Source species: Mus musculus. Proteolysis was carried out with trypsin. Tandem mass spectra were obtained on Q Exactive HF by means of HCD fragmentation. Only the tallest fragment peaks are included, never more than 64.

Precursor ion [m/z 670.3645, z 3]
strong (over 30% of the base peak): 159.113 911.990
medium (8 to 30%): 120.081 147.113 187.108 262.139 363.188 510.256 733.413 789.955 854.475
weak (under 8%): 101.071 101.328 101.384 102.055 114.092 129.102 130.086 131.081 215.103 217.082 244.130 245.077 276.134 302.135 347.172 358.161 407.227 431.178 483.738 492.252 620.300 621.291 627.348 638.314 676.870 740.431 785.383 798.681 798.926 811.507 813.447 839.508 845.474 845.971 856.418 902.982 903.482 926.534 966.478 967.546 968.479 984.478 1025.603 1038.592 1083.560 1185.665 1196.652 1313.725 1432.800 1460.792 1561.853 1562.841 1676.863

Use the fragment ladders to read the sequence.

Precursor: m/z 670.3645; charge: 3+; neutral mass: 2008.072 Da.

y-ion ladder, read starting at the C-terminus, from H2O plus a proton (19.018):
y1 147.113: +128.095 = K
y2 262.139: +115.026 = D
y3 363.188: +101.049 = T
y4 510.256: +147.068 = F
y5 638.314: +128.058 = Q
y6 785.383: +147.069 = F
y7 856.418: +71.035 = A
y8 984.478: +128.060 = Q
Intact peptide (MH+) less the final y ion: 1024.60 = a gap (residues unknown)

The b series goes from the N-terminus, and its starting value is a proton (1.007):
b2 187.108: +186.101 = possibly S + V
b3 302.135: +115.027 = D
b4 431.178: +129.043 = E
b? 813.447: +382.269 = a gap (residues unknown)
b? 926.534: +113.087 = L/I
b? 1025.603: +99.069 = V

The steps fix <gap 186.101>DE<gap 382.269>LVQAFQFTDK, where a mass stands for residues that they leave open. L is written for L/I.

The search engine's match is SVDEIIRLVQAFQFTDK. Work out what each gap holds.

186.101: SV, 186.100 by calculation
382.269: IIR, 382.269 by calculation
The whole peptide comes to 2008.063 Da, against 2008.072 measured.

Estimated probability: 99%
Labelled peaks:
101.071 Q immonium
102.055 E immonium
120.081 F immonium
129.102 y1-H2O+
130.086 y1-NH3+
147.113 y1+
159.113 a2+
187.108 b2+
215.103 internal-VD
217.082 internal-TD
244.130 y2-H2O+
245.077 internal-DE
262.139 y2+
276.134 internal-FQ
302.135 b3+
347.172 internal-QAF
358.161 internal-DEI
363.188 y3+
407.227 b7++
431.178 b4+
483.738 y8-H2O++
510.256 y4+
620.300 y5-H2O+
621.291 y5-NH3+
638.314 y5+
676.870 y11++
733.413 y12++
785.383 y6+
789.955 y13++
813.447 b7+
845.474 y14-H2O++
845.971 y14-H2O++ iso1
854.475 y14++
856.418 y7+
902.982 y15-H2O++
903.482 y15-NH3++
911.990 y15++
926.534 b8+
984.478 y8+
1025.603 b9+